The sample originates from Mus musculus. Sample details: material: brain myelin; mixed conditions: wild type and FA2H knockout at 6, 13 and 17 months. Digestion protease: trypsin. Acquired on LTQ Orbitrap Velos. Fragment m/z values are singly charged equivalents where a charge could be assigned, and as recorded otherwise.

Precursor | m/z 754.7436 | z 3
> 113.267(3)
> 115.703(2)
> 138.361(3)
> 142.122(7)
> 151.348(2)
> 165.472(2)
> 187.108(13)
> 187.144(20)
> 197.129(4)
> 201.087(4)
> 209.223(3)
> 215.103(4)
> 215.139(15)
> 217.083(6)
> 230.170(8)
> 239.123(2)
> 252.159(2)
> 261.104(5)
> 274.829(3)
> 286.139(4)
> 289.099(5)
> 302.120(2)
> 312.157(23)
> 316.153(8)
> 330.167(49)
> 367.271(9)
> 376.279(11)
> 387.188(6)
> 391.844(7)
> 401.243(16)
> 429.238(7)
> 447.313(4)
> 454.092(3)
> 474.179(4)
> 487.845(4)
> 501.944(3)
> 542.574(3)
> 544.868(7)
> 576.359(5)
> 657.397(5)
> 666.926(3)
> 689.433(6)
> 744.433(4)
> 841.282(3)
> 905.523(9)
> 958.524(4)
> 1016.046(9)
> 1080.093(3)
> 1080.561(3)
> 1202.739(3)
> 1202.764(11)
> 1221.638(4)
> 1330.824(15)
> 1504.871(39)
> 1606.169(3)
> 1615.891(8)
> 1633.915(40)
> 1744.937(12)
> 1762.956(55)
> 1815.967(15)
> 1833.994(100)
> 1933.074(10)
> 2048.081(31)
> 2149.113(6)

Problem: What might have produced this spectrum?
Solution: LTDVAEEC[+71.0371]QNNQLK[+229.1629]K[+229.1629] (confidence 99%)

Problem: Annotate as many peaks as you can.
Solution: int DV-CO at 187.108, a2+ at 187.144, b2-H2O+ at 197.129, int AE at 201.087, int DV at 215.103, b2+ at 215.139, int TD at 217.083, intact tag at 230.170, int DVA at 286.139, b3-H2O+ at 312.157, int TDV at 316.153, b3+ at 330.167, y2++ at 367.271, y1+ at 376.279, int TDVA at 387.188, a4+ at 401.243, b4+ at 429.238, y4++ at 487.845, y5++ at 544.868, y7-NH3++ at 657.397, y8-NH3++ at 744.433, y12-NH3++ at 958.524, y13-NH3++ at 1016.046, y6+ at 1202.764, y7+ at 1330.824, y8+ at 1504.871, y9-H2O+ at 1615.891, y9+ at 1633.915, y10-H2O+ at 1744.937, y10+ at 1762.956, y11-H2O+ at 1815.967, y11+ at 1833.994, y12+ at 1933.074, y13+ at 2048.081, y14+ at 2149.113

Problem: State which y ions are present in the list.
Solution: y1, y2, y4, y5, y6, y7, y8, y9, y10, y11, y12, y13 and y14.